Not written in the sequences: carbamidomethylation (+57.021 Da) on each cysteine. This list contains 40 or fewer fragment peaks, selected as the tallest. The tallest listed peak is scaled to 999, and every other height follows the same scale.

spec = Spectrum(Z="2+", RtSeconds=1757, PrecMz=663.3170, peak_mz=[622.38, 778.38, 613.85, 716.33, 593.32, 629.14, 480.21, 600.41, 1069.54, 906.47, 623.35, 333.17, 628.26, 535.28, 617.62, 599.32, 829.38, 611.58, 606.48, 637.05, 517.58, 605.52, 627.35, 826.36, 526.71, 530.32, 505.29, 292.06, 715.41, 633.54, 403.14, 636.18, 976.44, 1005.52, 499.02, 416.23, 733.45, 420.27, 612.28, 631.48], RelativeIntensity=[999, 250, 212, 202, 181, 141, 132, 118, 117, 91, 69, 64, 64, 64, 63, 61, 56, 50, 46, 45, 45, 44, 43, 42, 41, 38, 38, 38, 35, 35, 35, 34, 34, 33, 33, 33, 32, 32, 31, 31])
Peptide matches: {"QQYQNALM[Oxidation]ASR": 0.99}
Modified residues: oxidation on M8; Elemental formula: C54H88N18O19S; Calculated monoisotopic mass: 1324.6194 Da; Error: +0.0 ppm; Bond coverage: 7 of 10; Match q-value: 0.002; Neutral mass: 1324.619 Da; Residues the ladder does not order: N5-A6, A9-R11
Ions assigned:
y3	333.17
y4	480.21
y5	593.32
y7	778.38
y8	906.47
y9	1069.54
y9^2	535.28
y10^2	599.32
b3	420.27
b6	733.45
b3-NH3	403.14
b4-H2O	530.32
b6-H2O	715.41
b6-NH3	716.33
b7-NH3	829.38
b8-NH3	976.44

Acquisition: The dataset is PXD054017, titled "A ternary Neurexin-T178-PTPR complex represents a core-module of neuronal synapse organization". Species in the dataset: Mus musculus and Rattus norvegicus. Recorded for this sample: material: brain membrane fraction; treatment: affinity purification with anti-NRX1-3; method: Orbitrap Elite, CID top10. Cleaved with trypsin. Precursors were fragmented using CID. The fragment scans are low resolution (about ±0.5 m/z).